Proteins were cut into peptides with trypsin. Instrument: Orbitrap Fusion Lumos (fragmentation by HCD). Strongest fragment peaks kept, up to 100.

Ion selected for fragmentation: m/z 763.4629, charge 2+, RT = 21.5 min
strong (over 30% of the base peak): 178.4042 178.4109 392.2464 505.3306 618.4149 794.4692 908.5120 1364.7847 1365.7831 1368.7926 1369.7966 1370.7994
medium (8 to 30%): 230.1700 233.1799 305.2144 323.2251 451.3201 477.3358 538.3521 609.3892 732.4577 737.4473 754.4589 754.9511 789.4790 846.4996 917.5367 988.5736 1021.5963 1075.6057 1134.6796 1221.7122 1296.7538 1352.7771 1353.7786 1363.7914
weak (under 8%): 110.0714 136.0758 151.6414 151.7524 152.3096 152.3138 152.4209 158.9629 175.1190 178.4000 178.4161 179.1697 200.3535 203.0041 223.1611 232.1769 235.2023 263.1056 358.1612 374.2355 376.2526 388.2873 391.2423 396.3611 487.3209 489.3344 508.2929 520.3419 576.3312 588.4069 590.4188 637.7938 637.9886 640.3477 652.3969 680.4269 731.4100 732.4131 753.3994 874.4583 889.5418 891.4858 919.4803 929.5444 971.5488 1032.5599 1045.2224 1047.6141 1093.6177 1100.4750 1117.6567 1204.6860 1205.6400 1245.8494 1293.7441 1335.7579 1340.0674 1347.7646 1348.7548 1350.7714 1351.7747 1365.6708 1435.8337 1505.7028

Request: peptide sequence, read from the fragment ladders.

Converting the precursor at m/z 763.4629 (2+) to neutral mass gives 1524.911 Da.

With water plus a proton (19.018) as the starting point, the y ladder from the C-terminus reads:
y1 451.3201: +432.3023 = K(+304.21)
y2 538.3521: +87.0320 = S
y3 609.3892: +71.0371 = A
y4 680.4269: +71.0377 = A
y5 737.4473: +57.0204 = G
y6 794.4692: +57.0219 = G
y7 908.5120: +114.0428 = N
y8 1021.5963: +113.0843 = L/I
y9 1134.6796: +113.0833 = L/I
Gap between the last y ion and the whole peptide (MH+): 391.24 = S with the terminal +304.21

With a proton (1.007) as the starting point, the b ladder from the N-terminus reads:
b1 392.2464: +391.2391 = S with the terminal +304.21
b2 505.3306: +113.0842 = L/I
b3 618.4149: +113.0843 = L/I
b4 732.4577: +114.0428 = N
b5 789.4790: +57.0213 = G
b6 846.4996: +57.0206 = G
b7 917.5367: +71.0371 = A
b8 988.5736: +71.0369 = A
b9 1075.6057: +87.0321 = S
Difference between MH+ less water and the last b ion: 432.30 = K(+304.21)

The spectrum matches (+304.21)-SIINGGAASK(+304.21), whose calculated mass is 1524.912 Da. The steps do not tell L from I, so the letters chosen there are not shown by the ladders.

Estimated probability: 99%
Peak annotations: cleaved tag 305.2144 | b1 392.2464 | y1 451.3201 | a2 477.3358 | b2-H2O 487.3209 | b2 505.3306 | y2-H2O 520.3419 | y2 538.3521 | a3 590.4188 | y3 609.3892 | b3 618.4149 | y4 680.4269 | b4 732.4577 | y5 737.4473 | parent-H2O 2+ 754.4589 | parent-NH3 2+ 754.9511 | b5 789.4790 | y6 794.4692 | b6 846.4996 | a7 889.5418 | y7-NH3 891.4858 | y7 908.5120 | b7 917.5367 | b8-NH3 971.5488 | b8 988.5736 | y8 1021.5963 | a9 1047.6141 | b9 1075.6057 | y9-NH3 1117.6567 | y9 1134.6796